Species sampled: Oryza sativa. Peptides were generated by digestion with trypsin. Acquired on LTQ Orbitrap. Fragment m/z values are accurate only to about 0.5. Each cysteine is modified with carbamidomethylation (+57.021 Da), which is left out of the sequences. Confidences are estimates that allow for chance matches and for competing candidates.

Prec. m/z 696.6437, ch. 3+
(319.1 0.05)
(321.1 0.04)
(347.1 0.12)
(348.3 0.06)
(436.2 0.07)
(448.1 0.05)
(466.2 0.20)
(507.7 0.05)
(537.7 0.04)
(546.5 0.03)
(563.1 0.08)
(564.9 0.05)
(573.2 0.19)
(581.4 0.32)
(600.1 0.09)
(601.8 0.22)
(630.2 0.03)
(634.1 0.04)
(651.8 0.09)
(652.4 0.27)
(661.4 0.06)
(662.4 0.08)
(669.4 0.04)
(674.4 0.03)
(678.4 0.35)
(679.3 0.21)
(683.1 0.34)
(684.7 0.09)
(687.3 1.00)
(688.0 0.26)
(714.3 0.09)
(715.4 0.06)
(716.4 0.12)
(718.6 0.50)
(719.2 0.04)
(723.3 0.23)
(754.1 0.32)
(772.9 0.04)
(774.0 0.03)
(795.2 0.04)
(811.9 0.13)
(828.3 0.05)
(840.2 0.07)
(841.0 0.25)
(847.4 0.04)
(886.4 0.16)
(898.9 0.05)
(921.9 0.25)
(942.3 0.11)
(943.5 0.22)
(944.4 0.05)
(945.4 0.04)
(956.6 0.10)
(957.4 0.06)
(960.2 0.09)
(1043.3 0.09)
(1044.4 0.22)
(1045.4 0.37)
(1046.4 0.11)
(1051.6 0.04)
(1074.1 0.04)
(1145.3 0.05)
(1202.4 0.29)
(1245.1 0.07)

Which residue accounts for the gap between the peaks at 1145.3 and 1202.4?
The observed gap, 57.1, agrees with the residue mass of glycine (G), 57.0.

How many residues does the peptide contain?
A total of 19 residues.

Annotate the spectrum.
466.2: y4, 581.4: y5 +D, 652.4: y6 +A, 723.3: y7 +A, 886.4: y8 +Y, 943.5: y9 +G, 507.7: y10++ +A, 847.4: b7, 960.2: b8 +L, 537.7: b9++ +N, 1145.3: b10 +A, 573.2: b10++, 1202.4: b11 +G, 601.8: b11++, 683.1: b12++ +Y, 754.1: b14++ +AA, 811.9: b15++ +D, 921.9: b17++ +GY, 674.4: b12-H2O++, 718.6: b13++ or b6, 944.4: y9 M+1

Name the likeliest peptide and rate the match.
LIGCCNELNAGYAADGYAR 99%

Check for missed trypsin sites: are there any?
Missed sites: 0.

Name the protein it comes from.
Pyruvate decarboxylase 1 (PDC1, Q0DHF6), residues 84 to 102 (shared; other genes: 1).